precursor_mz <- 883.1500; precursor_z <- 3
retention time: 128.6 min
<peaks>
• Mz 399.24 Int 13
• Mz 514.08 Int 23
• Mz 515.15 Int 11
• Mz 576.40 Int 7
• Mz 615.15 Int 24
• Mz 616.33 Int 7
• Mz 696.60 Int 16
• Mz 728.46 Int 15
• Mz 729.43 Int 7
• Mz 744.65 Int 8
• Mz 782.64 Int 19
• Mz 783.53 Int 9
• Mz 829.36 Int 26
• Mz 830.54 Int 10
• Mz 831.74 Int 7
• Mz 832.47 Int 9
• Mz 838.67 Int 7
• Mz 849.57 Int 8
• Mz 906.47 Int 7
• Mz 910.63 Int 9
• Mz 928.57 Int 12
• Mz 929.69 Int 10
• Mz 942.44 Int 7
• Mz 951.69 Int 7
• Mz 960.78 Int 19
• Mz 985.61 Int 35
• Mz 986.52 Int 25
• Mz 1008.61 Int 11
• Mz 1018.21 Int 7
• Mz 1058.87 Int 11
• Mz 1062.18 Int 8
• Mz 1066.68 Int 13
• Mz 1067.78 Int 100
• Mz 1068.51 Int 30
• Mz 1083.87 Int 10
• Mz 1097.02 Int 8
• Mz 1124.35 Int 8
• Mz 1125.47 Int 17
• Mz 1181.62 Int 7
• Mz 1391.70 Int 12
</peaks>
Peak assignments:
y3: 399.24
y4: 514.08
y6: 728.46
y7: 829.36
y8: 928.57
y9: 985.61
b12: 1391.70
b12^2: 696.60
b18^2: 960.78
b20^2: 1067.78
b21^2: 1125.47
y11-H2O: 1181.62
b18-H2O^2: 951.69
y5 or b5: 615.15
b14^2 or y15-H2O^2: 782.64
b9 or y10-H2O: 1066.68
y4 iso1: 515.15
y6 iso1: 729.43
y7 iso1: 830.54
y9 iso1: 986.52
Rank 1: C(cam)IIVEEGK(+8)EILVGDVGVTITDPFK(+8)
Estimated confidence: probable
Modified residues: carbamidomethylation on C1, a heavy SILAC label on K8 and a heavy SILAC label on K24 | Theoretical neutral mass: 2646.4161 Da | Mass error: +4.6 ppm | Backbone bonds with an ion: 7 of 23 | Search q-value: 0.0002 | Taxon: Homo sapiens | Stretches of unproven order: C1-V12, G13-V15, I19-T20, P22-K24

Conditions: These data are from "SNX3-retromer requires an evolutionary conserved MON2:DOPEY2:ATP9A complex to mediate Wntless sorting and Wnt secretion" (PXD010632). The sample originates from Homo sapiens. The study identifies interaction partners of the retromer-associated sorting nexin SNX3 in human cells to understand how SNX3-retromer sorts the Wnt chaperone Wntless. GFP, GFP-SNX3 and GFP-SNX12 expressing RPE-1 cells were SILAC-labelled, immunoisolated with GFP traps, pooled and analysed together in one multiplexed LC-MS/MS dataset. Experimental condition: strain: RPE-1; material: cell lysate; extract: GFP nanotrap immunoprecipitation; silac channels: GFP (light), GFP-SNX3 (medium), GFP-SNX12 (heavy). Proteins were subjected to digestion with trypsin. Note that the data were acquired on LTQ Orbitrap Velos with CID fragmentation. Fragment masses are of low resolution, good to about 0.5 m/z.